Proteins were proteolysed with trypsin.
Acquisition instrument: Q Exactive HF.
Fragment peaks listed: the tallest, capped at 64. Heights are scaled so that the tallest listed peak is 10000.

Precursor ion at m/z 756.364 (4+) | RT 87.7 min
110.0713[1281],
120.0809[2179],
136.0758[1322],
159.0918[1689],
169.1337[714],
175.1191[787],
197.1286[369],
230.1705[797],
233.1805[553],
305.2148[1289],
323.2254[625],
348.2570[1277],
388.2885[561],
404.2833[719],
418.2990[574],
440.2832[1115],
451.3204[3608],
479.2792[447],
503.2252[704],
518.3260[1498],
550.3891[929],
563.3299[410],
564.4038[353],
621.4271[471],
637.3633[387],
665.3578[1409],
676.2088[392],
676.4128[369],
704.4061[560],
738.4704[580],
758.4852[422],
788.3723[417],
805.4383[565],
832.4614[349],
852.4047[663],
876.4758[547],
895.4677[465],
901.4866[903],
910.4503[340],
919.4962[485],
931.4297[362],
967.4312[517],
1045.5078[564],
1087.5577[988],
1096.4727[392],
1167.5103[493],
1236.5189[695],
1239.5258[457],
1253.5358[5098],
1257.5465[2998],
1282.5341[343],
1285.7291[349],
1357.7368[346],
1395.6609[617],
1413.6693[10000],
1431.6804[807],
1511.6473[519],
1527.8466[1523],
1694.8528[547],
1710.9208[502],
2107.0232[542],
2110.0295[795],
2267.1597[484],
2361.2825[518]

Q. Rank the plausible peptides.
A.
1. [TMTpro]-VNWQSYLQGQM[Oxidation]ISAEDC[Carbamidomethyl]EFIQR (confidence 0.99)

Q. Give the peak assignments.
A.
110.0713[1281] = ?,
120.0809[2179] = imm(F),
136.0758[1322] = imm(Y),
159.0918[1689] = imm(W),
169.1337[714] = ?,
175.1191[787] = y1,
197.1286[369] = ?,
230.1705[797] = ?,
233.1805[553] = ?,
305.2148[1289] = tag ion,
323.2254[625] = ?,
348.2570[1277] = ?,
388.2885[561] = ?,
404.2833[719] = b1,
418.2990[574] = ?,
440.2832[1115] = ?,
451.3204[3608] = ?,
479.2792[447] = ?,
503.2252[704] = ?,
518.3260[1498] = b2,
550.3891[929] = ?,
563.3299[410] = y4,
564.4038[353] = ?,
621.4271[471] = ?,
637.3633[387] = ?,
665.3578[1409] = ?,
676.2088[392] = ?,
676.4128[369] = a3,
704.4061[560] = b3,
738.4704[580] = ?,
758.4852[422] = ?,
788.3723[417] = ?,
805.4383[565] = ?,
832.4614[349] = b4,
852.4047[663] = y6,
876.4758[547] = ?,
895.4677[465] = ?,
901.4866[903] = b5-H2O,
910.4503[340] = ?,
919.4962[485] = b5,
931.4297[362] = ?,
967.4312[517] = y7,
1045.5078[564] = ?,
1087.5577[988] = ?,
1096.4727[392] = y8,
1167.5103[493] = y9,
1236.5189[695] = ?,
1239.5258[457] = ?,
1253.5358[5098] = ?,
1257.5465[2998] = ?,
1282.5341[343] = ?,
1285.7291[349] = ?,
1357.7368[346] = ?,
1395.6609[617] = ?,
1413.6693[10000] = ?,
1431.6804[807] = ?,
1511.6473[519] = ?,
1527.8466[1523] = ?,
1694.8528[547] = ?,
1710.9208[502] = ?,
2107.0232[542] = ?,
2110.0295[795] = ?,
2267.1597[484] = ?,
2361.2825[518] = ?

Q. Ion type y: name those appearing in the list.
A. y1, y4, y6, y7, y8 and y9.

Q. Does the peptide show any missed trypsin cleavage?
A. There are none.

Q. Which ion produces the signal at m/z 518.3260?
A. The m/z 518.3260 peak is b2, meaning the first 2 residues (VN), charge 1+.